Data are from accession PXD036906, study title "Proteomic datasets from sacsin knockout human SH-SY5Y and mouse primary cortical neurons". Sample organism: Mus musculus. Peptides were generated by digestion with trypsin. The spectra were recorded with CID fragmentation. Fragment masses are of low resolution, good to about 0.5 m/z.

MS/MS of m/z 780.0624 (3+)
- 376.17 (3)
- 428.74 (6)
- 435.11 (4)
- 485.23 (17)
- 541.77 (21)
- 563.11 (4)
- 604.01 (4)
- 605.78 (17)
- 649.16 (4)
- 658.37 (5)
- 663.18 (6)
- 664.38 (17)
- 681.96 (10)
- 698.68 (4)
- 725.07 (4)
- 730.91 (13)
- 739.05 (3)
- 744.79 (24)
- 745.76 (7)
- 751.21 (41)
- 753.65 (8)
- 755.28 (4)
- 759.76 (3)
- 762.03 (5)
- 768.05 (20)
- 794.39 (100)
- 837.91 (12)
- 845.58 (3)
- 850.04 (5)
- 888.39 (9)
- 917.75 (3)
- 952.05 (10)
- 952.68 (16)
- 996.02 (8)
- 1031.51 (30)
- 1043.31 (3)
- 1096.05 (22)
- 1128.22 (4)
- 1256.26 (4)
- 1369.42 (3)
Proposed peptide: (+229.16)-RAEAQALLQDYVSTQSAEE 99%
Mods: a TMT 6/10/11-plex tag on the N-terminus; Theoretical neutral mass: 2337.1651 Da; Precursor mass error: +0.1 ppm; Cleavages seen: 13 of 18
Identified fragments:
y4	435.11
y5	563.11
y6	664.38
y7	751.21
y10	1128.22
y11	1256.26
y12	1369.42
b6++	428.74
b7++	485.23
b8++	541.77
b9++	605.78
b10++	663.18
b11++	744.79
b12++	794.39
b13++	837.91
b14++	888.39
b15++	952.68
b16++	996.02
b17++	1031.51
b18++	1096.05